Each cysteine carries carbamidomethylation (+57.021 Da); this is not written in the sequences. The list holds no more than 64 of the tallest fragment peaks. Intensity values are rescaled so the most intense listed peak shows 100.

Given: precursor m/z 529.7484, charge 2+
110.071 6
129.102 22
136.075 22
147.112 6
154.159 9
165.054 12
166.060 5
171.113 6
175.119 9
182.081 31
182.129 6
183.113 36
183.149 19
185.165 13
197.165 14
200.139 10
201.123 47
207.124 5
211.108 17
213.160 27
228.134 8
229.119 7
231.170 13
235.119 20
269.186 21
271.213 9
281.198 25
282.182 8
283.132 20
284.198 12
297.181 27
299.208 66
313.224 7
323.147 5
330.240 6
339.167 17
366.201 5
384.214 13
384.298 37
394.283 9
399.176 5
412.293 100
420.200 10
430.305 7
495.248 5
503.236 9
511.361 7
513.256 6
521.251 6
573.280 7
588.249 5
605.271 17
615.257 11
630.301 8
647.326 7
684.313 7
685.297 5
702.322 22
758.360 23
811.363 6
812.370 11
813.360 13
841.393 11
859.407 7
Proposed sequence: EVQPHGQTY
Confidence: near certain
PTMs: none
Formula: C46H67N13O16
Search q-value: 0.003
Protein match: MCG1035416 (mCG_1035416, A0ABJ3HKR0)
Position in protein: 165-173
Organism: Mus musculus
Neutral mass: 1057.482 Da
Termini: one end was not made by the enzyme
Order not shown by the fragments: E1-V2, H5-Q7
Assignments: 182.081 y1; 283.132 y2; 605.271 y5; 702.322 y6; 229.119 b2; 588.249 y5-NH3; 684.313 y6-H2O; 685.297 y6-NH3; 812.370 y7-H2O; 813.360 y7-NH3; 211.108 b2-H2O; 339.167 b3-H2O; 573.280 b5-H2O; 630.301 b6-H2O; 758.360 b7-H2O; 859.407 b8-H2O; 201.123 a2; 323.147 HGQ internal; 420.200 QPHG internal; 521.251 PHGQT internal; 110.071 imm H; 136.075 imm Y

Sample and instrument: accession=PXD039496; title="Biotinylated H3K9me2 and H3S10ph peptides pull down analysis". The sample material stems from Mus musculus. Proteins were cut into peptides with trypsin. The instrument in this experiment was Orbitrap Fusion Lumos. Peaks come from MaxQuant's processed lists, in which most multiply charged fragments are given as 1+.